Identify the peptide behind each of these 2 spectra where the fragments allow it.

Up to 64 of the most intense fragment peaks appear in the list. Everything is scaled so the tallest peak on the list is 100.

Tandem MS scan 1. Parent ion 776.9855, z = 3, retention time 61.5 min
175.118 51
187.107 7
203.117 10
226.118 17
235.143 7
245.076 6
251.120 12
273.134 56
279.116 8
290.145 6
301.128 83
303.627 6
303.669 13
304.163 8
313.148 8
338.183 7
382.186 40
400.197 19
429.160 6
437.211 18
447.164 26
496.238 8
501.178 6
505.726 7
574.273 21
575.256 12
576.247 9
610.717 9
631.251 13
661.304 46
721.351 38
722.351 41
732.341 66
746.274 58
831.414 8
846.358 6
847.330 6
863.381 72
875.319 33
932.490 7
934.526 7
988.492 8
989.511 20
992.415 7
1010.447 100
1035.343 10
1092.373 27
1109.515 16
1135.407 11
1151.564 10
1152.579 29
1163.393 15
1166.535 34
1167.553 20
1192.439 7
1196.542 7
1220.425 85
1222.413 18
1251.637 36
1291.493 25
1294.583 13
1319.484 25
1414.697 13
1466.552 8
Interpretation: no reliable match

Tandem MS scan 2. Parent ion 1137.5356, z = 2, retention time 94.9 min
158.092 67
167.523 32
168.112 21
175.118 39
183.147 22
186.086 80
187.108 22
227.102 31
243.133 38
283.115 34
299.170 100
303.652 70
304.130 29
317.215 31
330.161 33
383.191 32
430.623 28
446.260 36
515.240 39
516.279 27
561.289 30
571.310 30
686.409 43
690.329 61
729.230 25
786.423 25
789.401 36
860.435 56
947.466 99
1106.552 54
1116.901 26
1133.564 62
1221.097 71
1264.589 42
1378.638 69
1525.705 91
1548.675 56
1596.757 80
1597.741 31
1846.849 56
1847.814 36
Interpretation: NALESYAFNMK(+58.01)SAVEDEGLK
Confidence in the match: 75%
Marked peaks:
mz,ion
158.092,a2
186.086,b2
243.133,LE internal
299.170,b3
317.215,y3
446.260,y4
515.240,b5
561.289,y5
690.329,y6
789.401,y7
860.435,y8
947.466,y9
1133.564,y10
1264.589,y11
1378.638,y12
1525.705,y13
1596.757,y14
1846.849,y16

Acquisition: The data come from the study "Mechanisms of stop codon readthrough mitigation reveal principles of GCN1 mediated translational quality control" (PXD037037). The study covers Caenorhabditis elegans and Homo sapiens. The proteins had been digested by trypsin. The fragmentation method was HCD, and the measurements were made on Q Exactive HF.